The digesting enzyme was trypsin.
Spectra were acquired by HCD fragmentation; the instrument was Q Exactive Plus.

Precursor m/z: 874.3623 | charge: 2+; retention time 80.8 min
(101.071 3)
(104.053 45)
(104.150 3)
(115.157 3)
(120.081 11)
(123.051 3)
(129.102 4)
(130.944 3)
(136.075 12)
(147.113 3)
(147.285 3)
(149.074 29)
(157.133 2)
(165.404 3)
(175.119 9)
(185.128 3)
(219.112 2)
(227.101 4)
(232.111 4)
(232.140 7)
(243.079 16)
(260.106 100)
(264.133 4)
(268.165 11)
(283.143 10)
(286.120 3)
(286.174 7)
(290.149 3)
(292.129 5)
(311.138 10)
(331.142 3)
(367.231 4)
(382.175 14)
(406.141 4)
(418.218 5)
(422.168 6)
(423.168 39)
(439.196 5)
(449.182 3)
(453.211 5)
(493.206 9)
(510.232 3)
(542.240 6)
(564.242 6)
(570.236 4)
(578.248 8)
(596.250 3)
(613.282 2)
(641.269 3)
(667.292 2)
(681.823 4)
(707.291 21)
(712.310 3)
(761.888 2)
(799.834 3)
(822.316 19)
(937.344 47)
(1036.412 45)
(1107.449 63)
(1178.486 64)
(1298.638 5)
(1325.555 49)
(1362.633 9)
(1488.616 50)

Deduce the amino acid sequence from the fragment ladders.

For the precursor at m/z 874.3623 in charge state 2+, the neutral mass is 1746.710 Da.

Take water plus a proton (19.018) as the start and read the y series from the C-terminus:
y1 175.119: +156.101 = R
y2 232.140: +57.021 = G
y3 418.218: +186.078 = W
y4 578.248: +160.030 = C(+57.02)
y5 707.291: +129.043 = E
y6 822.316: +115.025 = D
y7 937.344: +115.028 = D
y8 1036.412: +99.068 = V
y9 1107.449: +71.037 = A
y10 1178.486: +71.037 = A
y11 1325.555: +147.069 = F
y12 1488.616: +163.061 = Y
From the end of the y ladder to the whole peptide (MH+): 259.10 = a mass that would fit C(+57.02) + V, or M + Q

For the b series, read from the N-terminus and start from a proton (1.007):
b2 260.106: +259.099 = a mass that would fit C(+57.02) + V, or M + Q
b3 423.168: +163.062 = Y
b4 570.236: +147.068 = F
b5 641.269: +71.033 = A
b6 712.310: +71.041 = A

Reading, N- to C-terminus: [gap 259.099]YFAAVDDEC[Carbamidomethyl]WGR (unresolved stretches are given as masses).

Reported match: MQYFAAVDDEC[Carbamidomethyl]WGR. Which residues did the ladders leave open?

The gap of 259.099 is MQ, calculated 259.099.
Total: 1746.713 Da calculated, 1746.710 Da from the precursor.

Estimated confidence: firm
Identified fragments:
175.119  y1
232.140  y2
418.218  y3
578.248  y4
707.291  y5
822.316  y6
937.344  y7
1036.412  y8
1107.449  y9
1178.486  y10
1325.555  y11
1488.616  y12
260.106  b2
423.168  b3
570.236  b4
641.269  b5
712.310  b6
799.834  y13-H2O(2+)
243.079  b2-NH3
406.141  b3-NH3
232.111  a2
542.240  a4
613.282  a5
219.112  int(FA)
264.133  int(QY-CO)
283.143  int(YF-CO)
290.149  int(FAA)
292.129  int(QY)
311.138  int(YF)
382.175  int(YFA)
439.196  int(QYF)
453.211  int(YFAA)
510.232  int(QYFA)
101.071  imm. Q
104.053  imm. M
120.081  imm. F
136.075  imm. Y